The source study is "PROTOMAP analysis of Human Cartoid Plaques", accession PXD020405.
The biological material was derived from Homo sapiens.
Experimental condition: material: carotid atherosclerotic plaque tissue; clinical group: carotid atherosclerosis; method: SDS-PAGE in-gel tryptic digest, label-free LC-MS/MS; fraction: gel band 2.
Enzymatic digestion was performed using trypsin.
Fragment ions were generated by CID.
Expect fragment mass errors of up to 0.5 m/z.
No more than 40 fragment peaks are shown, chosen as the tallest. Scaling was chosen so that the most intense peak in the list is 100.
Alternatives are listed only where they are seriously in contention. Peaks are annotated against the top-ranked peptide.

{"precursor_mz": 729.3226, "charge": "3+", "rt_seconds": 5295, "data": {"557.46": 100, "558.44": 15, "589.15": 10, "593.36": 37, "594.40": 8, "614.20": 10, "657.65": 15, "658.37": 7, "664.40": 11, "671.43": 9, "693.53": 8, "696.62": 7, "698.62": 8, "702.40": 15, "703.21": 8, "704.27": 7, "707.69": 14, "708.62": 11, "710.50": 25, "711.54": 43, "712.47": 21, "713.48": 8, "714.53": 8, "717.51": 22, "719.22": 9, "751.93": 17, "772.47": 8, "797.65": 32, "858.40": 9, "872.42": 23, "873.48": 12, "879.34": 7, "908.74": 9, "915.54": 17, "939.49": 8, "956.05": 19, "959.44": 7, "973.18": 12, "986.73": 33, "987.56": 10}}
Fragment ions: 593.36: y5+ | 797.65: b14++ | 956.05: b17++ | 702.40: b6+ | 664.40: y6+ | 614.20: y10++ | 594.40: y5+ isotope | 939.49: y8+ | 703.21: b6+ isotope | 959.44: b9+
Possible sequences:
1. C(pam)PPGYIGLSC(cam)QDC(cam)APGYTR (0.35)
Precursor neutral mass: 2184.946 Da